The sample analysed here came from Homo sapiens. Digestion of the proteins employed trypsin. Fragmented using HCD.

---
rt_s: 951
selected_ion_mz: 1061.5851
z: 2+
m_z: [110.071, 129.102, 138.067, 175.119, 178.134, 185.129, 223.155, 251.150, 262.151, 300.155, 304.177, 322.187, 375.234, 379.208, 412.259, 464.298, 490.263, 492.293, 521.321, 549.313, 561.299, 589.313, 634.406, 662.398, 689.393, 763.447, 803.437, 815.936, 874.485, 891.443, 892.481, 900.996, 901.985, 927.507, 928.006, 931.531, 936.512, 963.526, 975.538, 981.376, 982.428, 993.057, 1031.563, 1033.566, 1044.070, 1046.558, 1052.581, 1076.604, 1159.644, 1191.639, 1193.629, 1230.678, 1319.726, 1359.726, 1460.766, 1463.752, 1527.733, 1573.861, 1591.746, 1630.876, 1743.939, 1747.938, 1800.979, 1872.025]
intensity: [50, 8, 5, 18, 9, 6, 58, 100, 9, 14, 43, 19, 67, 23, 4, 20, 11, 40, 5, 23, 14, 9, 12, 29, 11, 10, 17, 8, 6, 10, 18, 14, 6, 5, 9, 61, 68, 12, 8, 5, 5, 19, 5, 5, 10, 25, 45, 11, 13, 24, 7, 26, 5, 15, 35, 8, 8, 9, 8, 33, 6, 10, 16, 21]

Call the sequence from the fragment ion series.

Precursor: m/z 1061.5851; charge: 2+; neutral mass: 2121.156 Da.

From a start of water plus a proton (19.018), the y ions read from the C-terminal end:
y1 175.119: +156.101 = R
y2 262.151: +87.032 = S
y3 375.234: +113.083 = L/I
y4 490.263: +115.029 = D
y5 561.299: +71.036 = A
y6 689.393: +128.094 = K
y7 803.437: +114.044 = N
y8 931.531: +128.094 = K
y9 1046.558: +115.027 = D
y10 1159.644: +113.086 = L/I
y11 1230.678: +71.034 = A
y12 1359.726: +129.048 = E
y13 1460.766: +101.040 = T
y14 1573.861: +113.095 = L/I
y15 1630.876: +57.015 = G
y17 1800.979: +170.103 = a gap that fits A + V, or G + L/I (order open)
y18 1872.025: +71.046 = A
Taking the last y ion from MH+ leaves 250.14 = a gap that fits H + L/I (order open)

Reading from the N-terminal end, the b series starts at a proton (1.007):
b2 251.150: +250.143 = a gap that fits H + L/I (order open)
b3 322.187: +71.037 = A
b4 379.208: +57.021 = G
b5 492.293: +113.085 = L/I
b6 549.313: +57.020 = G
b7 662.398: +113.085 = L/I
b8 763.447: +101.049 = T
b9 892.481: +129.034 = E
b10 963.526: +71.045 = A
b11 1076.604: +113.078 = L/I
b12 1191.639: +115.035 = D
b13 1319.726: +128.087 = K
b ion 1747.938: +428.212 = an unassigned stretch
Step from the final b ion to the whole peptide (MH+ - H2O): 356.21 = an unassigned stretch

Together the steps give <250.143>AGLGLTEALDKNKADLSR, with each open stretch written as its mass. Leu and Ile weigh the same, so both are written L.

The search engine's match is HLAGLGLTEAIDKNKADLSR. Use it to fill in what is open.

Gap 250.143 -> HL (250.143)
Calculated mass 2121.154 Da; observed 2121.156 Da.

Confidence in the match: 0.99
Identified fragments:
251.150 b2
936.512 y18^2
375.234 y3
931.531 y8
223.155 a2
110.071 Imm-H
1052.581 p-H2O^2
304.177 b3-H2O
492.293 b5
1460.766 y13
1630.876 y15
662.398 b7
1230.678 y11
1046.558 y9
1191.639 b12
379.208 b4
549.313 b6
1872.025 y18
464.298 a5
322.187 b3
993.057 y19^2
175.119 y1
892.481 b9
803.437 y7
1800.979 y17
1359.726 y12
300.155 internal AID
900.996 y17^2
561.299 y5
1159.644 y10
634.406 a7
963.526 b10
1076.604 b11
689.393 y6
490.263 y4
763.447 b8
1747.938 b17
1573.861 y14
262.151 y2
928.006 y18-NH3^2
815.936 y15^2
185.129 internal LA
927.507 y18-H2O^2
1319.726 b13
521.321 a6